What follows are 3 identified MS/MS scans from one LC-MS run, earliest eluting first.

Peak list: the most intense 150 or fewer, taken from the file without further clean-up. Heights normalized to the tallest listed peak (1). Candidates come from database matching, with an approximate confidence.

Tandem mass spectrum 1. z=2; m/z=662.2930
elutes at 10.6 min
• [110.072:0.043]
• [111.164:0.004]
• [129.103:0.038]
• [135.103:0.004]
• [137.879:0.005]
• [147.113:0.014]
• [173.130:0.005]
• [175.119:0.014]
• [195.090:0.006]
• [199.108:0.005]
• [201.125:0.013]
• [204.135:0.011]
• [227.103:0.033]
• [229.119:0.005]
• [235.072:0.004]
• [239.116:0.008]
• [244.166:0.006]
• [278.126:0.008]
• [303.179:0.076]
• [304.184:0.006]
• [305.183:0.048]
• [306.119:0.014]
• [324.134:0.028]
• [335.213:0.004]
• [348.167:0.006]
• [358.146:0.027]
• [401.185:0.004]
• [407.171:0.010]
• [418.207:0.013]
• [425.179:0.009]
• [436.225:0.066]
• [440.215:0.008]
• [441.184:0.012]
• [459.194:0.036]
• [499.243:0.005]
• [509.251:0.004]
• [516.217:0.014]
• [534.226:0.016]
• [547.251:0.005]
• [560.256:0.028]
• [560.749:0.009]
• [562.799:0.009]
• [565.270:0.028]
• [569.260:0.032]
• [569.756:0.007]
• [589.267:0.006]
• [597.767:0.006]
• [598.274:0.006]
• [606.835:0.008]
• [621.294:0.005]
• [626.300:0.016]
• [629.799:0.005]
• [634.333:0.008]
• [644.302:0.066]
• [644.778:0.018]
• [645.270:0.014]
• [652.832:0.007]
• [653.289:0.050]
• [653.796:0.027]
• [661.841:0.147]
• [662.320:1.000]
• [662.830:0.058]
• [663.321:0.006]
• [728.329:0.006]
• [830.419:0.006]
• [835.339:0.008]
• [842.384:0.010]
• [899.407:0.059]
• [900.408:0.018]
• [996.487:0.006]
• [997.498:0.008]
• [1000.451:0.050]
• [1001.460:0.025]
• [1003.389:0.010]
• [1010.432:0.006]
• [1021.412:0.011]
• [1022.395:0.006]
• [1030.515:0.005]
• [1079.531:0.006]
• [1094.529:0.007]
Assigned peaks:
  175.12 y1
  303.18 y2
  418.21 y3
  565.27 y4
  728.33 y5
  842.38 y6
  899.41 y7
  1000.45 y8
  569.26 y9++
  597.77 y10++
  324.13 b3
  425.18 b4
  1021.41 b9
  401.19 y3-NH3
  560.26 y9-H2O++
  560.75 y9-NH3++
  306.12 b3-H2O
  407.17 b4-H2O
  1003.39 b9-H2O
  653.29 p-H2O++
  195.09 int. GH
  239.12 int. HT
  110.07 imm. H
  304.18 y2 iso1
  598.27 y10++ iso1
  653.80 p-H2O++ iso1
  900.41 y7 iso1
  1001.46 y8 iso1
Candidate peptides: {"EGHTGNYFDQR": "99%"}
Formula: C56H78N18O20 | Share of listed intensity explained: 25%

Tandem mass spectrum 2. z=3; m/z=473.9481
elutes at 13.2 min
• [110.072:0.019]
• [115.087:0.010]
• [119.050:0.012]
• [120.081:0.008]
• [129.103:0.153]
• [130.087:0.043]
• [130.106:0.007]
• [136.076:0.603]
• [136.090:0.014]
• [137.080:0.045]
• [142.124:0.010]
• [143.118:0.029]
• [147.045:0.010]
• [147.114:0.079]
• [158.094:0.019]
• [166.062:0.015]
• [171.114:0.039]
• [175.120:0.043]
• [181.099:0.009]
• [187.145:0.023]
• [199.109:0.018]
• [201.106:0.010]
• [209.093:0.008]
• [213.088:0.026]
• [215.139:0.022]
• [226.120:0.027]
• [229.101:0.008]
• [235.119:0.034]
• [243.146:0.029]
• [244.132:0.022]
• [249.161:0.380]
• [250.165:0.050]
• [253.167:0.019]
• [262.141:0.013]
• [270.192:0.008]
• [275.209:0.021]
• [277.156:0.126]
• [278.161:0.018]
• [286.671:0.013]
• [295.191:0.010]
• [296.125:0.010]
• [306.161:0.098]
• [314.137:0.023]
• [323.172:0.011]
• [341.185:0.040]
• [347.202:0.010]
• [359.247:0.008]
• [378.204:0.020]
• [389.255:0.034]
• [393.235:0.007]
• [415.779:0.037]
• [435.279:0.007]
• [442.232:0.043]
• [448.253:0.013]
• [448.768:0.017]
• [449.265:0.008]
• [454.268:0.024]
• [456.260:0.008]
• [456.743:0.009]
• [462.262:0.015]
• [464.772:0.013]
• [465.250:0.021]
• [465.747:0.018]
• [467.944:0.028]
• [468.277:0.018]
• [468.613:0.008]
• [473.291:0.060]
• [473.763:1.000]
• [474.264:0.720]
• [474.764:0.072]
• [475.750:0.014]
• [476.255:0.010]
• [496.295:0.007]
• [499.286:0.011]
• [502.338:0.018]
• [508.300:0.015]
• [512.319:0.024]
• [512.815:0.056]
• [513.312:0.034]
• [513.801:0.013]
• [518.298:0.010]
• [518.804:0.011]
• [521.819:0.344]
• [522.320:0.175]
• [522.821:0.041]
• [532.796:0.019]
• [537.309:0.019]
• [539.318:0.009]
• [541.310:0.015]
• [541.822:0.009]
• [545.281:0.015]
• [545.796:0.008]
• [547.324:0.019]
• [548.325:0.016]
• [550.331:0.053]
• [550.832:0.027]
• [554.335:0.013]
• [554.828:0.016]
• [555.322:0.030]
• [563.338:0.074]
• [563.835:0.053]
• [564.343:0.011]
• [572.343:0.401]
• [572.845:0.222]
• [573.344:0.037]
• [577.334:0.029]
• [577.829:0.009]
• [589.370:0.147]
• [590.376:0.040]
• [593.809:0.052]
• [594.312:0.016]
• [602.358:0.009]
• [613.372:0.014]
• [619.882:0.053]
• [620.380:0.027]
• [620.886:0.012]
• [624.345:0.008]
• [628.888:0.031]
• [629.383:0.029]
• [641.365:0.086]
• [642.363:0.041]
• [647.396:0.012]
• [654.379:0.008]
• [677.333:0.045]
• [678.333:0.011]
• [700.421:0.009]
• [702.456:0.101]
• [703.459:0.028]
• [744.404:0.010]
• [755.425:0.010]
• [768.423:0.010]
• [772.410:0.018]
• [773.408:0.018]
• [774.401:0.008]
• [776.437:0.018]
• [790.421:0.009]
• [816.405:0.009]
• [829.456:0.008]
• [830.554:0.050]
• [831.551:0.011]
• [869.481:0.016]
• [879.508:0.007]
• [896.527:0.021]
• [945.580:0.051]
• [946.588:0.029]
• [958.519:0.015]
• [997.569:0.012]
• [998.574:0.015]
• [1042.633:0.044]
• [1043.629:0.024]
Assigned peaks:
  147.11 y1
  275.21 y2
  389.26 y3
  502.34 y4
  589.37 y5
  295.19 y5++
  702.46 y6
  830.55 y7
  415.78 y7++
  945.58 y8
  1042.63 y9
  521.82 y9++
  572.34 y10++
  628.89 y11++
  277.16 b2
  378.20 b3
  129.10 y1-H2O
  130.09 y1-NH3
  512.82 y9-H2O++
  563.34 y10-H2O++
  619.88 y11-H2O++
  249.16 a2
  467.94 p-H2O+++
  171.11 int. TP-CO
  181.10 int. TP-H2O
  187.15 int. LT-CO
  199.11 int. TP
  213.09 int. PD
  215.14 int. LT
  243.15 int. NK
  244.13 int. DK
  296.13 int. TPD-H2O
  314.14 int. TPD
  341.19 int. PDK
  442.23 int. TPDK
  454.27 int. PDKI
  136.08 imm. Y
  130.11 y1-H2O iso1
  137.08 imm. Y iso1
  250.17 a2 iso1
  278.16 b2 iso1
  468.28 p-H2O+++ iso1
  468.61 p-H2O+++ iso2
  513.31 y9-H2O++ iso1
  522.32 y9++ iso1
  522.82 y9++ iso2
  563.84 y10-H2O++ iso1
  572.85 y10++ iso1
  573.34 y10++ iso2
  590.38 y5 iso1
  620.38 y11-H2O++ iso1
  620.89 y11-H2O++ iso2
  703.46 y6 iso1
  831.55 y7 iso1
  946.59 y8 iso1
  1043.63 y9 iso1
Candidate peptides: {"YLTPDKISINKK": "99%"}
Formula: C65H110N16O19 | Share of listed intensity explained: 55%

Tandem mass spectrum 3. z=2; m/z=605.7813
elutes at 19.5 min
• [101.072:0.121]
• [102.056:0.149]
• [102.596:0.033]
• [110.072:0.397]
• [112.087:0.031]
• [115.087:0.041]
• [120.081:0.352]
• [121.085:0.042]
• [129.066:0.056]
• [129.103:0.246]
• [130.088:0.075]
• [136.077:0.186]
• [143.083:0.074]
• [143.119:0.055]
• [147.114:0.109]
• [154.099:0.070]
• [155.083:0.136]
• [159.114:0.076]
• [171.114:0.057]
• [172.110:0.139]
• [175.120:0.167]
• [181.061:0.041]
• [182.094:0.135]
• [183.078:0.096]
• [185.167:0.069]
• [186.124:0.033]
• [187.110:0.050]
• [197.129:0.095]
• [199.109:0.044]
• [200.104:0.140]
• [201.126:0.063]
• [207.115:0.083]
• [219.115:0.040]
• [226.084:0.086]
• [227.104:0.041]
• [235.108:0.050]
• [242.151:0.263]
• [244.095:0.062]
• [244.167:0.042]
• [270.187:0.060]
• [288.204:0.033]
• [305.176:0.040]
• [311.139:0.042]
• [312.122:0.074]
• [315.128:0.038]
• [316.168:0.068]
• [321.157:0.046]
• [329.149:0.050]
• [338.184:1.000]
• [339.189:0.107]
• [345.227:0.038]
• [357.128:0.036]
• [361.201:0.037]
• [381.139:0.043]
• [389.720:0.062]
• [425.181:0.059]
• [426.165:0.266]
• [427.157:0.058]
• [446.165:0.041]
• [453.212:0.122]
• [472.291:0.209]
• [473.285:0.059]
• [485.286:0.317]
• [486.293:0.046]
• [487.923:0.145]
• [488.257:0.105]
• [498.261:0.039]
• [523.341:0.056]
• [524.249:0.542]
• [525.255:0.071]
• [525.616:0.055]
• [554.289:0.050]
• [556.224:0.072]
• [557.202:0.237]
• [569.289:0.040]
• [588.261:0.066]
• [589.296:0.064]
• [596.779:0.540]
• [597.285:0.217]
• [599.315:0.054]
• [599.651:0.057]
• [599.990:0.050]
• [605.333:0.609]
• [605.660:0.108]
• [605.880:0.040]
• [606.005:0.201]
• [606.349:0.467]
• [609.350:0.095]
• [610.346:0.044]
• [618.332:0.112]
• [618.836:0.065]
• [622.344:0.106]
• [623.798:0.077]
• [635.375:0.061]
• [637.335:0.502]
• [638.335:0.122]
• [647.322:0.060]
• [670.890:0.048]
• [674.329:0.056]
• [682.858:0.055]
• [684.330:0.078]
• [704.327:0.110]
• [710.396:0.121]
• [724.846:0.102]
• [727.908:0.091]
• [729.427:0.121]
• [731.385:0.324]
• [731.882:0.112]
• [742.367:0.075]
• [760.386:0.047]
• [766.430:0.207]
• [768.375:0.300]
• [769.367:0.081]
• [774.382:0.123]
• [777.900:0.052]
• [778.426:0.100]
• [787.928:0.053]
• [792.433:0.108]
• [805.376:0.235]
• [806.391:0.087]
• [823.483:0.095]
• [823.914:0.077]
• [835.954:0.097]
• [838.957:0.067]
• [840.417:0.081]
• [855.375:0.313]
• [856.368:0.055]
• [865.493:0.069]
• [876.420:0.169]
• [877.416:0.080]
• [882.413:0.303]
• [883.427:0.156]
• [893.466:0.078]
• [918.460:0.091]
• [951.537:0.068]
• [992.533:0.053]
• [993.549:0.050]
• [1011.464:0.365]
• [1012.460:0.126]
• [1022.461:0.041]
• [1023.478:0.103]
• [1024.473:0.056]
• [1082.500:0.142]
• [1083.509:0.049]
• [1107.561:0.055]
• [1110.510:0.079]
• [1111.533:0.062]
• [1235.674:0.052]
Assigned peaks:
  175.12 y1
  338.18 y2
  453.21 y3
  524.25 y4
  637.34 y5
  768.38 y6
  882.41 y7
  1011.46 y8
  1082.50 y9
  200.10 b2
  329.15 b3
  321.16 y2-NH3
  182.09 b2-H2O
  183.08 b2-NH3
  311.14 b3-H2O
  312.12 b3-NH3
  425.18 b4-H2O
  426.17 b4-NH3
  556.22 b5-H2O
  557.20 b5-NH3
  855.38 b8-H2O
  101.07 a1
  172.11 a2
  596.78 p-H2O++
  226.08 int. EN-H2O
  244.10 int. EN
  102.06 imm. E
  112.09 imm. R-NH3
  136.08 imm. Y
  339.19 y2 iso1
  525.26 y4 iso1
  597.29 p-H2O++ iso1
  638.34 y5 iso1
  1012.46 y8 iso1
  1083.51 y9 iso1
Candidate peptides: {"QAENMLADYR": "99%"}
Formula: C50H79N15O18S | Share of listed intensity explained: 39%
Likely co-fragmented peptide: RLPGVENVQLTHPSIR/3 at m/z 606.01, with y2 288.20, y4 472.29, b5 523.34, y5 609.35, y6 710.40, b7 766.43, y7 823.48, b8 865.49, y8 951.54, b9 993.55

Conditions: The biological source of the sample is Acididesulfobacillus acetoxydans. Digest: trypsin. The measurements used Orbitrap Exploris 480 as the mass spectrometer and HCD for fragmentation.